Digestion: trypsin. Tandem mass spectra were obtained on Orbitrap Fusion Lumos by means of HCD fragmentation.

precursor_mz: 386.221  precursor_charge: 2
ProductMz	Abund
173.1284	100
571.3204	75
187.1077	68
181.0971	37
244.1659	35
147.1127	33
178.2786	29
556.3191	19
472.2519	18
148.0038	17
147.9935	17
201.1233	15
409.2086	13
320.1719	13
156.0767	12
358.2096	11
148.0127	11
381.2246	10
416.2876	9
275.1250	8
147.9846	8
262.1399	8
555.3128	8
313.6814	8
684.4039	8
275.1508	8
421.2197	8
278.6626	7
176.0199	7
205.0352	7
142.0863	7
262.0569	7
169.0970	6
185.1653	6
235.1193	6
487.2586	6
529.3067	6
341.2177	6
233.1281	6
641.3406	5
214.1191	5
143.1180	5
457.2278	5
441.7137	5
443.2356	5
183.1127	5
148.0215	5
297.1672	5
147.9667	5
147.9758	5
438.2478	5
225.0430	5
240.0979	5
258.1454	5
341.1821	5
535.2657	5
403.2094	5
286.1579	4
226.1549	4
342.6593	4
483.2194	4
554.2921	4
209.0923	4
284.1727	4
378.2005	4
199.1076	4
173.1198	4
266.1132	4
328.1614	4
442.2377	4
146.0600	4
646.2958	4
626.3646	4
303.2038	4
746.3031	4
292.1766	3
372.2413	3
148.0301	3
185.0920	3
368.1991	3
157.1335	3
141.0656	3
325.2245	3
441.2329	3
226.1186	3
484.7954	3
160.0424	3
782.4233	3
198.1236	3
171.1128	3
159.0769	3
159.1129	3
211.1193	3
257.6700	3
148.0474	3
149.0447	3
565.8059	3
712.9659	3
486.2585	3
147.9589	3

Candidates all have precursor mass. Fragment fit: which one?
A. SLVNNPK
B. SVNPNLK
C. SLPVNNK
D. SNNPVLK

SLVNNPK, option A. Count the b and y ions that match: 7 for A, 3 for B, 5 for C and 2 for D.

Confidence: very strong, 99%
Matched peaks: y1 (147.1127) | y2 (244.1659) | y3 (358.2096) | y4 (472.2519) | y5 (571.3204) | y6 (684.4039) | b2 (201.1233) | y2-H2O (226.1549) | y3-NH3 (341.1821) | y5-NH3 (554.2921) | b2-H2O (183.1127) | a2 (173.1284) | internal-VNN (328.1614)